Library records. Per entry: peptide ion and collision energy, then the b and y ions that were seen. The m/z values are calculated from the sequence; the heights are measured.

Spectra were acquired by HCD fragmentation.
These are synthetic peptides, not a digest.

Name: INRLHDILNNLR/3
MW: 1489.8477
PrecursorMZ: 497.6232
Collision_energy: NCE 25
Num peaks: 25
175.119 30 y_1
288.203 20 y_2
315.190 30 y_5++
317.693 200 b_5++
371.732 20 y_6++
375.206 999 b_6++
384.235 20 b_3
402.246 60 y_3
431.748 569 b_7++
488.290 220 b_8++
497.319 70 b_4
497.775 80 y_8++
516.289 460 y_4
545.312 40 b_9++
554.317 10 y_9++
602.333 50 b_10++
629.373 629 y_5
632.368 50 y_10++
634.378 90 b_5
658.875 20 b_11++
689.389 310 y_11++
742.457 230 y_6
749.405 150 b_6
857.484 200 y_7
862.489 40 b_7

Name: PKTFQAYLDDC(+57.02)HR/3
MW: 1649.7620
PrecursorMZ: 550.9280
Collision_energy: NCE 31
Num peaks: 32
175.119 220 y_1
226.155 310 b_2
236.608 80 y_3++
294.121 110 y_4++
312.178 80 y_2
327.203 60 b_3
337.187 40 b_6++
351.635 110 y_5++
408.177 170 y_6++
418.719 40 b_7++
472.209 240 y_3
474.271 20 b_4
475.261 10 b_8++
489.709 90 y_7++
525.227 40 y_8++
532.774 30 b_9++
587.235 350 y_4
589.256 80 y_9++
602.330 60 b_5
662.791 60 y_10++
673.367 230 b_6
702.262 999 y_5
713.314 190 y_11++
777.362 180 y_12++
815.346 669 y_6
836.430 190 b_7
949.514 20 b_8
978.410 270 y_7
1049.447 200 y_8
1064.541 20 b_9
1177.505 40 y_9
1324.574 10 y_10

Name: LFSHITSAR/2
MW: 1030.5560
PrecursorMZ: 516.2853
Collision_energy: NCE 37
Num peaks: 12
175.119 420 y_1
261.160 140 b_2
333.188 140 y_3
342.693 569 y_6++
386.209 430 y_7++
434.236 789 y_4
459.743 180 y_8++
485.251 50 b_4
547.320 999 y_5
684.379 300 y_6
771.411 679 y_7
918.479 150 y_8

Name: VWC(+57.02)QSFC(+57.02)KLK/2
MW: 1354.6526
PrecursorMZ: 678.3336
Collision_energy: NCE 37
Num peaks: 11
147.113 430 y_1
260.197 280 y_2
286.155 659 b_2
388.292 230 y_3
535.760 70 y_8++
548.323 430 y_4
695.391 320 y_5
782.423 569 y_6
910.482 320 y_7
1070.512 999 y_8
1256.591 70 y_9

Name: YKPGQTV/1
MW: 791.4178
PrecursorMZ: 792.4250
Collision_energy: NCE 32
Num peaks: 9
118.086 10 y_1
219.134 30 y_2
292.166 20 b_2
347.193 40 y_3
404.214 20 y_4
501.267 999 y_5
574.298 10 b_5
629.362 60 y_6
675.346 10 b_6

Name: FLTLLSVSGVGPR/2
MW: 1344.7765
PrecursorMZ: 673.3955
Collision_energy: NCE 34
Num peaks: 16
175.119 20 y_1
261.160 430 b_2
272.172 30 y_2
329.193 100 y_3
362.207 360 b_3
428.262 30 y_4
436.253 10 y_9++
475.292 90 b_4
485.283 160 y_5
572.315 360 y_6
588.376 20 b_5
671.383 250 y_7
758.416 999 y_8
871.500 619 y_9
984.584 210 y_10
1085.631 340 y_11

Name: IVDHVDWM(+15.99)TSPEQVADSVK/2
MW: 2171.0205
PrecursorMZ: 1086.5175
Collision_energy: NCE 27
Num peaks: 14
333.213 400 y_3
465.246 400 b_4
564.314 999 b_5
679.341 599 b_6
865.420 400 b_7
922.928 599 y_16++
972.500 799 y_9
980.441 599 y_17++
1012.456 400 b_8
1059.532 400 y_10
1160.579 599 y_11
1200.535 200 b_10
1493.694 400 y_13
1608.721 599 y_14

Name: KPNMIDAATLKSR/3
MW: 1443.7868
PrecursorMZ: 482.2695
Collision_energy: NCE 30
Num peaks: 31
175.119 193 y_1
195.627 64 y_3++
226.155 129 b_2
252.169 193 y_4++
262.151 322 y_2
302.692 451 y_5++
338.211 193 y_6++
350.178 97 b_6++
373.730 451 y_7++
385.697 64 b_7++
390.246 999 y_3
421.215 32 b_8++
431.243 97 y_8++
471.238 226 b_4
471.739 64 b_9++
487.785 129 y_9++
503.330 806 y_4
553.305 129 y_10++
584.323 97 b_5
604.378 902 y_5
610.327 226 y_11++
658.853 870 y_12++
675.415 322 y_6
699.349 483 b_6
746.452 193 y_7
770.387 451 b_7
841.424 322 b_8
861.479 419 y_8
942.471 129 b_9
974.563 161 y_9
1105.603 97 y_10